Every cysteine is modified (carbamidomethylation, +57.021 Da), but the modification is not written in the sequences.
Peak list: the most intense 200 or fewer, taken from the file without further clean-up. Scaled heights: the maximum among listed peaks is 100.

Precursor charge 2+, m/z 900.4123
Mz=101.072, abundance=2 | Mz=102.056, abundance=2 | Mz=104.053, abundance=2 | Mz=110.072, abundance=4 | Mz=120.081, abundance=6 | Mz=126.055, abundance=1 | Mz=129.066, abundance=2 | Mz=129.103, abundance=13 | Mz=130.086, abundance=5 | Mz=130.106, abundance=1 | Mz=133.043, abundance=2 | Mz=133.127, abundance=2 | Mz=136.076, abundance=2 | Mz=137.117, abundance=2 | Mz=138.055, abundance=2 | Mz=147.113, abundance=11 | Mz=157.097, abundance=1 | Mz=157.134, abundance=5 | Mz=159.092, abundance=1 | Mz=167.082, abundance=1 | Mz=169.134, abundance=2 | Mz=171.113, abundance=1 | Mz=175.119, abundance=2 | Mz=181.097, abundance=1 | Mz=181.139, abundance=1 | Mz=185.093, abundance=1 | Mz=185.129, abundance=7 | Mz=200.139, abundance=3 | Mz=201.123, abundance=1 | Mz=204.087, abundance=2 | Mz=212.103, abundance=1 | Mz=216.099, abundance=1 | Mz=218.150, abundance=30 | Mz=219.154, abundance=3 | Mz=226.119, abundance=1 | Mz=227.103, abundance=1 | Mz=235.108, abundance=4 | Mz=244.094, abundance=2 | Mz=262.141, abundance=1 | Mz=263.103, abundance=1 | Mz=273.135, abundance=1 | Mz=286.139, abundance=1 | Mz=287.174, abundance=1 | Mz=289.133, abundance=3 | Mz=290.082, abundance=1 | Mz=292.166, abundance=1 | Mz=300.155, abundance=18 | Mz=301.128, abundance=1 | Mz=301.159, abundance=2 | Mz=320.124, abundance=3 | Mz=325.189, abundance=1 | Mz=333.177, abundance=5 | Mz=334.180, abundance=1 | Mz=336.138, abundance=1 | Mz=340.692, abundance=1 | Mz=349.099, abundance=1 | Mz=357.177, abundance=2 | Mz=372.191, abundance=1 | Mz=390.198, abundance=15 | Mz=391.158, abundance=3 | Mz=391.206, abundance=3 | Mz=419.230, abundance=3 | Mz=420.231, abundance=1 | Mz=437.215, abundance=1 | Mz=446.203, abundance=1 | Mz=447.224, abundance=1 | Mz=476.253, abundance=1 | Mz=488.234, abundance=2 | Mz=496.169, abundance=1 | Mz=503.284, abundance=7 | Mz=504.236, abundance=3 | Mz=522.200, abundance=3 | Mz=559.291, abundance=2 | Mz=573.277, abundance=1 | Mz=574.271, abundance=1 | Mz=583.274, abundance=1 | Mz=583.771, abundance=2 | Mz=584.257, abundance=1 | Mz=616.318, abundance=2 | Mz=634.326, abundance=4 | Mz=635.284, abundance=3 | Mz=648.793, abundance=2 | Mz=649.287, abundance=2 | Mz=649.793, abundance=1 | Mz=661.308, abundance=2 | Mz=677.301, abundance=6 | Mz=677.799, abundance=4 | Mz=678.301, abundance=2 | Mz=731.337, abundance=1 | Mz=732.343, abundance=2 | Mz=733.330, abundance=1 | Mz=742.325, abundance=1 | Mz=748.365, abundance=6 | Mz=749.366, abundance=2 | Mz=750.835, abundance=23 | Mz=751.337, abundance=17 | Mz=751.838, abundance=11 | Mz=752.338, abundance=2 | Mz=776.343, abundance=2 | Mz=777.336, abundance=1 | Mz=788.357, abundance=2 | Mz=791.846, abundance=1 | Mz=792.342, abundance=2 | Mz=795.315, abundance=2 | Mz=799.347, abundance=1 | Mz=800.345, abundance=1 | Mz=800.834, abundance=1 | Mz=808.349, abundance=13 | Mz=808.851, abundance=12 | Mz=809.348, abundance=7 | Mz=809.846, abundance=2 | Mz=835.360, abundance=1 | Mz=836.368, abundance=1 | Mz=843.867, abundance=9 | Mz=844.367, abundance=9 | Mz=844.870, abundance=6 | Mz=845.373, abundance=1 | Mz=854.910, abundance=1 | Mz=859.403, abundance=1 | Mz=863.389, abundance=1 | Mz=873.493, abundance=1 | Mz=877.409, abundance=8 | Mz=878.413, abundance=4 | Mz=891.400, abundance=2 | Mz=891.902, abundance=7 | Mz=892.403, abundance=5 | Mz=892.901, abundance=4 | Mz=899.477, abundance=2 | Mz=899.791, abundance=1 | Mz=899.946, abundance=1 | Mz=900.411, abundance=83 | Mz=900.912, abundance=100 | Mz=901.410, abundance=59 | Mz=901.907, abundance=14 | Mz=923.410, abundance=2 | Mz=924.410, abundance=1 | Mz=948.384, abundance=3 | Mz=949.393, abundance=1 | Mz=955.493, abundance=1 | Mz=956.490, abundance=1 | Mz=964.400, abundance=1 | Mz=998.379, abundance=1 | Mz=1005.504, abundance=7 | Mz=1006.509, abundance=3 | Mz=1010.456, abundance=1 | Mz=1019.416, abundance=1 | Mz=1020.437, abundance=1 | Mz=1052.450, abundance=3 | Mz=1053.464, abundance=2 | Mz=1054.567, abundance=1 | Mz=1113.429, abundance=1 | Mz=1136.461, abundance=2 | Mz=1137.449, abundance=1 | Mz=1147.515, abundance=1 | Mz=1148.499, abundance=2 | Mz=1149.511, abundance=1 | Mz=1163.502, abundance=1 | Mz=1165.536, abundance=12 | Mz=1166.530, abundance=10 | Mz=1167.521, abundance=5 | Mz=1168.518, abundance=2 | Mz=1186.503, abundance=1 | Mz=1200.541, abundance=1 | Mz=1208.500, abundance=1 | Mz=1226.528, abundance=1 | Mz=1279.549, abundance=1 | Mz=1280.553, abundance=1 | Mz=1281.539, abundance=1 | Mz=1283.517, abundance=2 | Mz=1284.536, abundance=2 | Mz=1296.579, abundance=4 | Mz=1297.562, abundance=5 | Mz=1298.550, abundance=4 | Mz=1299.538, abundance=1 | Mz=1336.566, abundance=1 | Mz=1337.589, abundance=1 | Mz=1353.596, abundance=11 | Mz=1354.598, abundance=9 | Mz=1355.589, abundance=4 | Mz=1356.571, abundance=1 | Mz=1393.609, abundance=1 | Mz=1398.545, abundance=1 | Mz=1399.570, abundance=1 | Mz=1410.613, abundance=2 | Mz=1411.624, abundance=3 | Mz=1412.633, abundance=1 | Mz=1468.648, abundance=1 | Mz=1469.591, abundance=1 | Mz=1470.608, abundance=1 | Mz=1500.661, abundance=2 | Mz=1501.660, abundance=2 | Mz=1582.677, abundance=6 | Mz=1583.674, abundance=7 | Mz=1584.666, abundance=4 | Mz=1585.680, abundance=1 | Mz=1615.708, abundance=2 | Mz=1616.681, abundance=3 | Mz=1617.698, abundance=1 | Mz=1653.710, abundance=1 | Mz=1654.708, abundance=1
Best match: IADFGMCKENMLGDAK
Confidence in the match: 0.99
Mods: only the fixed ones; Chemical formula: C75H122N20O25S3; Theoretical neutral mass: 1798.8052 Da; Precursor mass error: +2.7 ppm; Matched intensity: 83%; Bond coverage: 15 of 15; Taxon: Homo sapiens; Measured neutral mass: 1798.810 Da
Peaks accounted for:
m/z 102.06: Imm-E
m/z 104.05: Imm-M
m/z 120.08: Imm-F
m/z 129.10: y1-H2O
m/z 130.09: y1-NH3
m/z 130.11: y1-H2O iso1
m/z 133.04: Imm-C(cam)
m/z 147.11: y1
m/z 157.13: a2
m/z 171.11: int LG
m/z 185.13: b2
m/z 200.14: y2-H2O
m/z 201.12: y2-NH3
m/z 216.10: int EN-CO
m/z 218.15: y2
m/z 219.15: y2 iso1
m/z 235.11: int DF-CO
m/z 244.09: int EN
m/z 263.10: int DF
m/z 286.14: int LGD
m/z 289.13: int CK
m/z 300.16: b3
m/z 301.16: b3 iso1
m/z 320.12: int DFG
m/z 333.18: y3
m/z 334.18: y3 iso1
m/z 336.14: int FGM
m/z 349.10: int GMC
m/z 357.18: int LGDA
m/z 372.19: y4-H2O
m/z 390.20: y4
m/z 419.23: a4
m/z 420.23: a4 iso1
m/z 447.22: b4
m/z 496.17: int FGMC
m/z 503.28: y5
m/z 574.27: y10-H2O(2+)
m/z 583.27: y10(2+)
m/z 583.77: y10(2+) iso1
m/z 616.32: y6-H2O
m/z 634.33: y6
m/z 635.28: b6
m/z 648.79: y11(2+)
m/z 677.30: y12(2+)
m/z 677.80: y12(2+) iso1
m/z 678.30: y12(2+) iso2
m/z 731.34: y7-NH3
m/z 742.33: y13-NH3(2+)
m/z 748.37: y7
m/z 749.37: y7 iso1
m/z 750.84: y13(2+)
m/z 751.34: y13(2+) iso1
m/z 751.84: y13(2+) iso2
m/z 752.34: y13(2+) iso3
m/z 791.85: b14(2+)
m/z 795.32: b7
m/z 799.35: y14-H2O(2+)
m/z 808.35: y14(2+)
m/z 808.85: y14(2+) iso1
m/z 809.35: y14(2+) iso2
m/z 809.85: y14(2+) iso3
m/z 835.36: y15-NH3(2+)
m/z 843.87: y15(2+)
m/z 844.37: y15(2+) iso1
m/z 844.87: y15(2+) iso2
m/z 845.37: y15(2+) iso3
m/z 859.40: y8-H2O
m/z 877.41: y8
m/z 878.41: y8 iso1
m/z 891.40: parent-H2O(2+)
m/z 891.90: parent-NH3(2+)
m/z 892.40: parent-NH3(2+) iso1
m/z 892.90: parent-NH3(2+) iso2
m/z 900.41: parent(2+)
m/z 900.91: parent(2+) iso1
m/z 901.41: parent(2+) iso2
m/z 901.91: parent(2+) iso3
m/z 923.41: b8
m/z 924.41: b8 iso1
m/z 1005.50: y9
m/z 1006.51: y9 iso1
m/z 1052.45: b9
m/z 1147.52: y10-H2O
m/z 1165.54: y10
m/z 1166.53: y10 iso1
m/z 1296.58: y11
m/z 1336.57: y12-NH3
m/z 1353.60: y12
m/z 1354.60: y12 iso1
m/z 1393.61: b12-NH3
m/z 1410.61: b12
m/z 1411.62: b12 iso1
m/z 1412.63: b12 iso2
m/z 1500.66: y13
m/z 1501.66: y13 iso1
m/z 1582.68: b14
m/z 1583.67: b14 iso1
m/z 1584.67: b14 iso2
m/z 1585.68: b14 iso3
m/z 1615.71: y14
m/z 1653.71: b15
m/z 1654.71: b15 iso1

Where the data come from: The biological material was derived from Homo sapiens. The protein sample was treated with trypsin for digestion. The technique used to fragment the peptides was HCD.